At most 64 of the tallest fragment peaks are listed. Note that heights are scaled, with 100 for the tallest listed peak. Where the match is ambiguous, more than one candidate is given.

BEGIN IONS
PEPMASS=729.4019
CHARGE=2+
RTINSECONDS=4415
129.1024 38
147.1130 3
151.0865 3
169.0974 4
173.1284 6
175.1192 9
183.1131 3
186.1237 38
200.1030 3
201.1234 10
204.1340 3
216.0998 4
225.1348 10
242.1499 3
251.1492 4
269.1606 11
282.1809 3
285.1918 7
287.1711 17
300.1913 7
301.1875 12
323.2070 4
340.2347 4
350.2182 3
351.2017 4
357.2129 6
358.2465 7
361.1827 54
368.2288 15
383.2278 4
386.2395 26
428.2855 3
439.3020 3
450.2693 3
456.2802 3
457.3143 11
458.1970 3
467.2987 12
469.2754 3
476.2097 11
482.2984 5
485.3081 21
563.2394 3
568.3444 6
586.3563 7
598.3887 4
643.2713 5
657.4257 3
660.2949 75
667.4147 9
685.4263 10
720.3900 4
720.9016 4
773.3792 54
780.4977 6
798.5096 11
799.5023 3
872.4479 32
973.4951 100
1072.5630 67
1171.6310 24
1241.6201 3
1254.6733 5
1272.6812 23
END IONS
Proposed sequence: GKTVVTVLPSN(deam)GER (0.99)
Mods: deamidation on N11 | Elemental formula: C62H108N18O22 | Matched intensity: 83% | Bond coverage: 11 of 13 | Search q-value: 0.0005 | Protein: Cysteine synthase (cysK, P63870)
Identified fragments: 169.0974 = b2-NH3; 173.1284 = TV-CO internal; 175.1192 = y1; 183.1131 = TV-H2O internal; 186.1237 = b2; 201.1234 = TV internal; 269.1606 = b3-H2O; 282.1809 = TVV-H2O internal; 287.1711 = b3; 300.1913 = TVV internal; 358.2465 = a4; 361.1827 = y3; 368.2288 = b4-H2O; 386.2395 = b4; 428.2855 = KTVV internal; 457.3143 = a5; 458.1970 = y4-H2O; 467.2987 = b5-H2O; 476.2097 = y4; 485.3081 = b5; 563.2394 = y5; 568.3444 = b6-H2O; 586.3563 = b6; 643.2713 = y6-NH3; 657.4257 = a7; 660.2949 = y6; 667.4147 = b7-H2O; 685.4263 = b7; 720.3900 = precursor-H2O(2+); 773.3792 = y7; 780.4977 = b8-H2O; 798.5096 = b8; 872.4479 = y8; 973.4951 = y9; 1072.5630 = y10; 1171.6310 = y11; 1254.6733 = y12-H2O; 1272.6812 = y12

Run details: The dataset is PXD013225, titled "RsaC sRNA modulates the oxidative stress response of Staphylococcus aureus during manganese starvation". The biological source of the sample is Staphylococcus aureus. Sample conditions: material: cytoplasmic proteins; method: label-free nanoLC-MS/MS. Enzyme used for proteolysis: trypsin.